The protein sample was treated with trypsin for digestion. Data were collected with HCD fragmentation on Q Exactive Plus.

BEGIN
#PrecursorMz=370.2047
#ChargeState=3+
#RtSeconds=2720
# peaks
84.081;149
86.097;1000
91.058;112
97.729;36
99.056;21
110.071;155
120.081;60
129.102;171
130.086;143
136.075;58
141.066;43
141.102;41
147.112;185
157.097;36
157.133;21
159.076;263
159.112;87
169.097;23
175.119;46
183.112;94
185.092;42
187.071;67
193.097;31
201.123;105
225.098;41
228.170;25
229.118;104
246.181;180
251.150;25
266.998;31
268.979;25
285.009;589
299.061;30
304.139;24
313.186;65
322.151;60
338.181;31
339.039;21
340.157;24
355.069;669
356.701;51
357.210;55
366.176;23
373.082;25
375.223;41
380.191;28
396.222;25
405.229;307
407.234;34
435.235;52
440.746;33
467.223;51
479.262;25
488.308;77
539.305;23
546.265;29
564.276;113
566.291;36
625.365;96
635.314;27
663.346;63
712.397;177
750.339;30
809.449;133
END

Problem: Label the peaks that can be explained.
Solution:
- y1 +K, 147.112
- y2 +V, 246.181
- y3 +E, 375.223
- y4 +I, 488.308
- y5 +H, 625.365
- y5²⁺, 313.186
- y6 +S, 712.397
- y6²⁺, 356.701
- y7 +P, 809.449
- y7²⁺, 405.229
- y8²⁺ +A, 440.746
- b2 +LD, 229.118
- y1-H2O, 129.102
- y1-NH3, 130.086
- y2-H2O, 228.170
- y3-H2O, 357.210
- y7-H2O²⁺, 396.222
- a2, 201.123
- int AP-CO, 141.102
- int PS-CO, 157.097
- int DA-CO, 159.076
- int AP, 169.097
- int PS, 185.092
- int DA, 187.071
- int SH, 225.098
- int HI, 251.150
- int PSH-H2O, 304.139
- int PSH, 322.151
- int SHI, 338.181
- int HIE, 380.191
- int PSHI, 435.235
- int SHIE, 467.223
- int HIEV, 479.262
- int PSHIE, 564.276
- int PSHIEV, 663.346
- immonium K-NH3, 84.081
- immonium L/I, 86.097
- immonium H, 110.071

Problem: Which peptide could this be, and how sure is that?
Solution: LDAPSHIEVK, very high

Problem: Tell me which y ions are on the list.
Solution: y1, y2, y3, y4, y5, y6, y7 and y8.

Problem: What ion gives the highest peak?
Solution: For m/z 86.097, the assignment is immonium L/I: the immonium ion of leucine or isoleucine.

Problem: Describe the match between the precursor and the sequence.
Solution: Against the calculated m/z of 370.2048, the error is -0.1 ppm.